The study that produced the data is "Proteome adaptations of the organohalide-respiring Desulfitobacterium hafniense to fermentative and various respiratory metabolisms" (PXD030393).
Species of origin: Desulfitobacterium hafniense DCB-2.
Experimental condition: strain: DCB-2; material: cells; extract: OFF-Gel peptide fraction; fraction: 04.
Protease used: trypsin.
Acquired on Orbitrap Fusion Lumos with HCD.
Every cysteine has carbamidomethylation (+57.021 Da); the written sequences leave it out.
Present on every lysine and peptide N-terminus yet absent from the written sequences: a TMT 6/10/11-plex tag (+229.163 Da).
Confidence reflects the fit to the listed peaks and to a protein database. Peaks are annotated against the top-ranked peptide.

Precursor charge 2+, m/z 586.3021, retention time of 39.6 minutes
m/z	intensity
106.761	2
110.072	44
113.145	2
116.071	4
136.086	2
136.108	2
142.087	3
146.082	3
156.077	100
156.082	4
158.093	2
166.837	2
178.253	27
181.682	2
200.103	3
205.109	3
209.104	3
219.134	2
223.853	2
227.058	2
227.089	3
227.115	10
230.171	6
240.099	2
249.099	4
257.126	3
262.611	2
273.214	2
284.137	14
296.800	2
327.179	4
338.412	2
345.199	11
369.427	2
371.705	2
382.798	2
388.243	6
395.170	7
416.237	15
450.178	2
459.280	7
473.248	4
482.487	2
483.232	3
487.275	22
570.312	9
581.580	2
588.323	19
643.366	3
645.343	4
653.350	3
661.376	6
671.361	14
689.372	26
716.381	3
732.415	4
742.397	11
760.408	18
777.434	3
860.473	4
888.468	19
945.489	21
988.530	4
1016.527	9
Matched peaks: 156.077 (y1); 227.115 (y2); 284.137 (y3); 483.232 (y5); 345.199 (b1); 416.237 (b2); 487.275 (b3); 588.323 (b4); 689.372 (b5); 760.408 (b6); 888.468 (b7); 945.489 (b8); 1016.527 (b9); 209.104 (y2-H2O); 395.170 (y4-NH3); 570.312 (b4-H2O); 671.361 (b5-H2O); 742.397 (b6-H2O); 388.243 (a2); 459.280 (a3); 661.376 (a5); 732.415 (a6); 860.473 (a7); 988.530 (a9); 200.103 (internal-AQ); 257.126 (internal-AQG); 110.072 (imm. H); 230.171 (cleaved tag)
Call: DAATTAQGAH, 0.99
Precursor mass error: +5.5 ppm | Share of listed intensity explained: 78% | Cleavages seen: 9 of 9 | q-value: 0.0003 | Protein: Phage-like element pbsx protein XkdK (Dhaf_4803, B8FZ46) | Location: 32-41